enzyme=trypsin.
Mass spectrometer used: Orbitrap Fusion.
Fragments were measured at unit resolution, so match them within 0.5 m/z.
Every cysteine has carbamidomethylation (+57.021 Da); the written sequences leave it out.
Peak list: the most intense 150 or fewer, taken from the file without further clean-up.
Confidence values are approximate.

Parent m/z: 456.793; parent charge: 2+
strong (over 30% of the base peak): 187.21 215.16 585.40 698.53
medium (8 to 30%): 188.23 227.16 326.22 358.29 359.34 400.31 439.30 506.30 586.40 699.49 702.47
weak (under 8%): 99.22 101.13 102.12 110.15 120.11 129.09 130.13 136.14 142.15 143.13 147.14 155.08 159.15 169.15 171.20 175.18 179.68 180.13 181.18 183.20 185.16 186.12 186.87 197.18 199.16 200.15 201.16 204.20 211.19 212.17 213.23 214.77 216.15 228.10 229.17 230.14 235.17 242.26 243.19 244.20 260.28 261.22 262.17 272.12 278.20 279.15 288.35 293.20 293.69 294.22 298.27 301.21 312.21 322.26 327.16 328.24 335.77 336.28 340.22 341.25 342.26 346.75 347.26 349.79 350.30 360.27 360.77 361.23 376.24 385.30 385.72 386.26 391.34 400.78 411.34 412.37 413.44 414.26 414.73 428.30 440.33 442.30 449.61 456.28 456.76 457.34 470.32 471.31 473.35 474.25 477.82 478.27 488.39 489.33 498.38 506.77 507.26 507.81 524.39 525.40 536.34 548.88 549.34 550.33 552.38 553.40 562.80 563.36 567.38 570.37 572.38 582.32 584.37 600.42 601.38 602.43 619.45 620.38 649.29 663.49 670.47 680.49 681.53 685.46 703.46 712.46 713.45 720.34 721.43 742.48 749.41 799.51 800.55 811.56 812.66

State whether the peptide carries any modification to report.
None.

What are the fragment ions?
147.14 (y1) | 260.28 (y2) | 359.34 (y3) | 488.39 (y4) | 585.40 (y5) | 698.53 (y6) | 215.16 (b2) | 471.31 (y4-NH3) | 680.49 (y6-H2O) | 197.18 (b2-H2O) | 187.21 (a2) | 360.27 (y3 M+1) | 489.33 (y4 M+1) | 586.40 (y5 M+1) | 681.53 (y6-H2O M+1) | 699.49 (y6 M+1)

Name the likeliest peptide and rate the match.
TIIPEVLK
Assignment confidence: almost certain

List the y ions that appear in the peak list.
y1, y2, y3, y4, y5 and y6.

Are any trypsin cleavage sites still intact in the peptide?
There are none.

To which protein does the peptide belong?
anthranilate synthase (Nmar_0912, A9A297), residues 139 to 146.